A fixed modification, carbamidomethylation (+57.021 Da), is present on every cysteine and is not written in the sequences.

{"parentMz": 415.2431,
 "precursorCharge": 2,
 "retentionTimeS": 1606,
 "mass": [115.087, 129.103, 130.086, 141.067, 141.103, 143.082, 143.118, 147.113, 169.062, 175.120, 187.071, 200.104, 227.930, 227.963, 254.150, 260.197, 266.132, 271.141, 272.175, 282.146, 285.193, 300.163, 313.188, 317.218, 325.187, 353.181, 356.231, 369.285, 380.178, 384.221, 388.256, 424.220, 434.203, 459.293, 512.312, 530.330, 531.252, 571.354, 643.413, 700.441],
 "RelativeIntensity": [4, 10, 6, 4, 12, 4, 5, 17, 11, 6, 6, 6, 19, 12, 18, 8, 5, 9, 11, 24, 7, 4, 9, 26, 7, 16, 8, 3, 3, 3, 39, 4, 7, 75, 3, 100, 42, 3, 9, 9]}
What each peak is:
y1 +K	147.113
y2 +L	260.197
y3 +G	317.218
y4 +A	388.256
y5 +A	459.293
y6 +A	530.330
y7 +L	643.413
y8 +G	700.441
b2 +EG	187.071
y1-H2O	129.103
y1-NH3	130.086
b2-H2O	169.062
b3-H2O	282.146
b4-H2O	353.181
b5-H2O	424.220
int AA-CO	115.087
int AA	143.082
int AAG	200.104
int AAAG	271.141
int GLAA	313.188
Assignment: EGLAAAGLK, secure, 99%
Molecular formula: C36H64N10O12
Error: +1.4 ppm
Cleavages seen: 8 of 8
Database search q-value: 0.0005

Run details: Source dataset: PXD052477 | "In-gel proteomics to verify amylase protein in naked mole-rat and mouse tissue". The study's record names Mus musculus and Heterocephalus glaber. Experimental condition: extract: in-gel tryptic digest. Digested with trypsin. The measurements used Orbitrap Exploris 480 as the mass spectrometer and HCD for fragmentation.